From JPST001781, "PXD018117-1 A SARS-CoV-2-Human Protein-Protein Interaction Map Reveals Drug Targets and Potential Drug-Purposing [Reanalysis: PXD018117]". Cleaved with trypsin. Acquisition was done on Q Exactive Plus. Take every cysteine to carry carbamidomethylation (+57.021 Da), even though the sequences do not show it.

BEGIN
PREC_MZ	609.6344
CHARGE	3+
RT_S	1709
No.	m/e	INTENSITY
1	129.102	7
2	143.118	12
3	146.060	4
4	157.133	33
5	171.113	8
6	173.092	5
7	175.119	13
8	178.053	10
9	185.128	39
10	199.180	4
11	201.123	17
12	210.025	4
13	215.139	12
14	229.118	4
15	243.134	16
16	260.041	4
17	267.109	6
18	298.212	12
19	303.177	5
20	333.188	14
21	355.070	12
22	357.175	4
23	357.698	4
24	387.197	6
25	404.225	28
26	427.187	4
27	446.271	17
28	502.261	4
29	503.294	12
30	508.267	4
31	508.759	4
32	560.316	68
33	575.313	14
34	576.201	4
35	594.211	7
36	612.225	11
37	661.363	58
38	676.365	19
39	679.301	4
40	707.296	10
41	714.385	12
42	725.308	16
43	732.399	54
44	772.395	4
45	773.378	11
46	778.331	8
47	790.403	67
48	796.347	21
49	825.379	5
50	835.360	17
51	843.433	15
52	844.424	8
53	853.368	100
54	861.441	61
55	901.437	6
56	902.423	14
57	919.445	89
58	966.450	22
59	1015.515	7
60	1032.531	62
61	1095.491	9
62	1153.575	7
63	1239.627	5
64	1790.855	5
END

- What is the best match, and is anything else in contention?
  EHEDTLAGIEATGVTQR - confident

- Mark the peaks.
  853.368 (b8); 560.316 (y5); 861.441 (y8); 661.363 (y6); 732.399 (y7); 185.128 (LA internal); 157.133 (LA-CO internal); 404.225 (y3); 966.450 (b9); 796.347 (b7); 835.360 (b8-H2O); 201.123 (VT internal); 725.308 (b6); 243.134 (IE internal); 843.433 (y8-H2O); 175.119 (y1); 215.139 (TL internal); 714.385 (y7-H2O); 503.294 (y4); 143.118 (GI-CO internal); 612.225 (b5); 707.296 (b6-H2O); 1095.491 (b10); 171.113 (GI internal); 778.331 (b7-H2O); 594.211 (b5-H2O); 267.109 (b2); 387.197 (y3-NH3); 303.177 (y2); 173.092 (AT internal); 427.187 (b8^2); 357.698 (y7-H2O^2)

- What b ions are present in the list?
  b2, b5, b6, b7, b8, b9 and b10.

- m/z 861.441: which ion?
  At m/z 861.441: y8, corresponding to the last 8 residues (EATGVTQR), charge 1+.

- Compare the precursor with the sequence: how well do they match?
  Referenced to the computed m/z of 609.6341, the error is +0.4 ppm.

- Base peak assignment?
  That's b8 at m/z 853.368, in other words the first 8 residues (EHEDTLAG), charge 1+.